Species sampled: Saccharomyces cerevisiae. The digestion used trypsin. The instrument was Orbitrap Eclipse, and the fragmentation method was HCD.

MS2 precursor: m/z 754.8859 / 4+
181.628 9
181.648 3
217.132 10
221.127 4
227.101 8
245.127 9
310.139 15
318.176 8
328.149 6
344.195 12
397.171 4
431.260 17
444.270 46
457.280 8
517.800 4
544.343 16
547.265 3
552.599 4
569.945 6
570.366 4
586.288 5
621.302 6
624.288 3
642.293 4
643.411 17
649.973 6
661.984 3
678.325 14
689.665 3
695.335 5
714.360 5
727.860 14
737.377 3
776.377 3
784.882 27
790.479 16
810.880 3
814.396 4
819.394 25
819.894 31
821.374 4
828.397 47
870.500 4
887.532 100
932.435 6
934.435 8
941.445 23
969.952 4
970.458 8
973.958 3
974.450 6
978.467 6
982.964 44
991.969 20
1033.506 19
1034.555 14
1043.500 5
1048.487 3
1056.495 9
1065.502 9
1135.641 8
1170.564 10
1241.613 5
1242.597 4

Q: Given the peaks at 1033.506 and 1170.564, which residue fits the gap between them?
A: The step is 137.058; histidine (H) has residue mass 137.059 and matches it.

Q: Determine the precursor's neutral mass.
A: It is 3015.514 Da, since (m/z − 1.00728) × 4 gives that value.

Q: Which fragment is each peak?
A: 318.176 is y3 +GNK, 431.260 is y4 +L, 544.343 is y5 +I, 643.411 is y6 +V, 790.479 is y7 +F, 887.532 is y8 +P, 444.270 is y8^2+, 517.800 is y9^2+ +F, 1135.641 is y10 +T, 934.435 is b7, 1033.506 is b8 +V, 1170.564 is b9 +H, 1241.613 is b10 +A, 621.302 is b10^2+, 678.325 is b11^2+ +N, 727.860 is b12^2+ +V, 784.882 is b13^2+ +N, 828.397 is b14^2+ +S, 552.599 is b14^3+, 941.445 is b16^2+ +PE, 991.969 is b17^2+ +T, 1065.502 is b18^2+ +F, 870.500 is y8-17, 819.394 is b14-18^2+, 932.435 is b16-18^2+, 982.964 is b17-18^2+, 1056.495 is b18-18^2+, 217.132 is int FP-28, 227.101 is int PE, 245.127 is int FP, 310.139 is int PET-18, 328.149 is int PET, 344.195 is int PFV, 457.280 is int PFVI, 570.366 is int PFVIL, 819.894 is b14-18^2+ isotope

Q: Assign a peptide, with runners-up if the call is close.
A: SWRDEFLVHANVNSPETFPFVILGNK, very strong

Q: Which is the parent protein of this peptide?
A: Ypt/Rab-type GTPase YPT7 (YPT7, P32939), residues 102 to 127.

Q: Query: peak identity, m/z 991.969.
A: The peak at m/z 991.969 is b17^2+: the first 17 residues (SWRDEFLVHANVNSPET), charge 2+.

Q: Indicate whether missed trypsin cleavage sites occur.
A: 1, after R3.